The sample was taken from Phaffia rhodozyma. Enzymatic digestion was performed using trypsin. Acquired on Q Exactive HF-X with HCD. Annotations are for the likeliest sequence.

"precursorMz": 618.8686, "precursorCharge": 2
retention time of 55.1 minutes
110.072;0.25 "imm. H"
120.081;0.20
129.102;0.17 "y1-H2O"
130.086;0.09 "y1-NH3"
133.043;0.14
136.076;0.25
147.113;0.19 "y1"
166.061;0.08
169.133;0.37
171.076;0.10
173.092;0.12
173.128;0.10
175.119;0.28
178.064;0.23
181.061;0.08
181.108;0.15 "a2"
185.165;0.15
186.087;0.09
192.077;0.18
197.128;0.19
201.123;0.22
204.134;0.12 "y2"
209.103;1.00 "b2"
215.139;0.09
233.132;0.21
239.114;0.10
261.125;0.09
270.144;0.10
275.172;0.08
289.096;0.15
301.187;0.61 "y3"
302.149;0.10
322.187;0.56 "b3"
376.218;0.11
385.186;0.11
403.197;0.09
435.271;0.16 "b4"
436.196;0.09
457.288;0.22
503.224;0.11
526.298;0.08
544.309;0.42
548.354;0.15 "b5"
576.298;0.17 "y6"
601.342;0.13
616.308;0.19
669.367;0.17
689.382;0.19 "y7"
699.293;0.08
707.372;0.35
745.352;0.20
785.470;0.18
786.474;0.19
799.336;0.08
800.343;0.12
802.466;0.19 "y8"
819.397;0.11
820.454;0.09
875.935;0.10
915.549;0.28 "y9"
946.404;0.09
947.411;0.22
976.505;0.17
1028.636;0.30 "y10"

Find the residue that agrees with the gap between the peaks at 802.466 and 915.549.
Here the gap is 113.083, a match for leucine or isoleucine (L/I) with its residue mass of 113.084.

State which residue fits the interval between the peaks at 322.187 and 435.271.
The peaks are 113.084 apart, matching leucine or isoleucine (L/I) with residue mass 113.084.

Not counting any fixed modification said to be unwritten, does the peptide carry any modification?
No, there is none to report.

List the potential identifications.
1. AHLLLISSTPGK | 99%
Probably co-isolated: HTTYIETSTIYPATAGK [z=3] - b2 239.114, y3 275.172, y4 376.218, b4 503.224, y6 544.309, b5 616.308, y7 707.372, b6 745.352, y8 820.454